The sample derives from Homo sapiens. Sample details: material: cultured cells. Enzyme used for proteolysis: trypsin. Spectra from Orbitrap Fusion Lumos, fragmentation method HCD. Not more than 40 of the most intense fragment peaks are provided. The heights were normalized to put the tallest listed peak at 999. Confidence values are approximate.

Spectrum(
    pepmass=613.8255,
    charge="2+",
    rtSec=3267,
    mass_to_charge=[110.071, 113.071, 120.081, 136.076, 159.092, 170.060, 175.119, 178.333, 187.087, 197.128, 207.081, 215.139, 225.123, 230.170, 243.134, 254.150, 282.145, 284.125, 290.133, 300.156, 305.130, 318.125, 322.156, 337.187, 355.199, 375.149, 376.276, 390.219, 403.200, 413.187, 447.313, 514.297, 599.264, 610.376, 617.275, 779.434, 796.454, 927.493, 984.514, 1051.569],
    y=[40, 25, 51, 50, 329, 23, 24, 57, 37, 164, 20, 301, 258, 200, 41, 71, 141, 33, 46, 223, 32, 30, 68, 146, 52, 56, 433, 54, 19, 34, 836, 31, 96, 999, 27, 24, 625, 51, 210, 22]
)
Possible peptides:
1. EIGMWYAK[TMT6plex] [almost certain]
PTMs: a TMT 6/10/11-plex tag on K8
Molecular formula: C55[13C]4H88N11[15N]O14S
Matched intensity: 85%
Backbone bonds with an ion: 6 of 7
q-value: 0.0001
Protein match: ATP-dependent DNA/RNA helicase DHX36 (DHX36, Q9H2U1)
Position in protein: 61-68
Species: Homo sapiens
Measured neutral mass: 1225.636 Da
Residues whose order the peaks leave open: E1-I2
Matched peaks:
* 610.376 = y3
* 447.313 = y2
* 796.454 = y4
* 376.276 = y1
* 159.092 = W immonium
* 215.139 = a2
* 225.123 = b2-H2O
* 300.156 = b3
* 984.514 = y6
* 230.170 = cleaved tag
* 282.145 = b3-H2O
* 599.264 = b5-H2O
* 375.149 = GMW internal
* 390.219 = y4-NH3++
* 927.493 = y5
* 136.076 = Y immonium
* 290.133 = MW-CO internal
* 243.134 = b2
* 413.187 = b4-H2O
* 318.125 = MW internal
* 617.275 = b5
* 779.434 = y4-NH3